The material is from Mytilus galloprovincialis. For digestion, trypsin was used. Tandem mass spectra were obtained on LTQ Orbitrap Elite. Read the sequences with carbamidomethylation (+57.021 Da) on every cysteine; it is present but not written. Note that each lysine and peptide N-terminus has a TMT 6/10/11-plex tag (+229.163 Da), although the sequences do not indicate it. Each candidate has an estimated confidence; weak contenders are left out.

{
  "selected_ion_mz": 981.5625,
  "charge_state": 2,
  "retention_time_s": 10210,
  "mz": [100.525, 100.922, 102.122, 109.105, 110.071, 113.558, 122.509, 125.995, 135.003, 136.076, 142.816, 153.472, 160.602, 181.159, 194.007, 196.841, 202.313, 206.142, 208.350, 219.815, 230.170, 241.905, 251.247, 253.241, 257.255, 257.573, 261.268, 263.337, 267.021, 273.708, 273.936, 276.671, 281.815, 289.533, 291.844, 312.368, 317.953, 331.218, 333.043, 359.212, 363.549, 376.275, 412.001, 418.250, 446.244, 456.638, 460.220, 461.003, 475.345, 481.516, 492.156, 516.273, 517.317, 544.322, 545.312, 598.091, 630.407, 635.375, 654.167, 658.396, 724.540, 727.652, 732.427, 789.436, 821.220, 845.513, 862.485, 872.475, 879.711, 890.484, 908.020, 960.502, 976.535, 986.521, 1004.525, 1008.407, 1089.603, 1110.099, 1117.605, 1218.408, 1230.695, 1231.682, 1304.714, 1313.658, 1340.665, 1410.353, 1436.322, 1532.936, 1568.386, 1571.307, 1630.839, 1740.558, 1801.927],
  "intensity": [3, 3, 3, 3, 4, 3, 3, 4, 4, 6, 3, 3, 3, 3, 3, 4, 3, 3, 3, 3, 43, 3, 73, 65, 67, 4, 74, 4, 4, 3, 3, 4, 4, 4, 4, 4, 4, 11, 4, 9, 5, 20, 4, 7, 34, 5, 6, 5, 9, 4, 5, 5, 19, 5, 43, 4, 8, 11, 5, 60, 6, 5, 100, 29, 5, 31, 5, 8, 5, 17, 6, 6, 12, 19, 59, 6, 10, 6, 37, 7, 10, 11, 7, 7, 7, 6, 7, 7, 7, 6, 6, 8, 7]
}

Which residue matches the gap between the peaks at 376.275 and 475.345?
Difference 99.070, in line with valine (V) (residue mass 99.068).

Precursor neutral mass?
The m/z less the proton mass (1.00728), all multiplied by 2, is 1961.110 Da.

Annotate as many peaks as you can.
y1 = 376.275; y2 = 475.345; y3 = 635.375; y4 = 732.427; y5 = 845.513; y9 = 1304.714; b1 = 359.212; b2 = 446.244; b3 = 545.312; b4 = 658.396; b5 = 789.436; b6 = 890.484; b7 = 1004.525; b8 = 1117.605; b9 = 1230.695; b6-H2O = 872.475; b7-H2O = 986.521; a1 = 331.218; a2 = 418.250; a3 = 517.317; a6 = 862.485; a7 = 976.535; int IMTN = 460.220; whole tag = 230.170

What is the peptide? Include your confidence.
ESVIMTNILPCVK
ID confidence: almost certain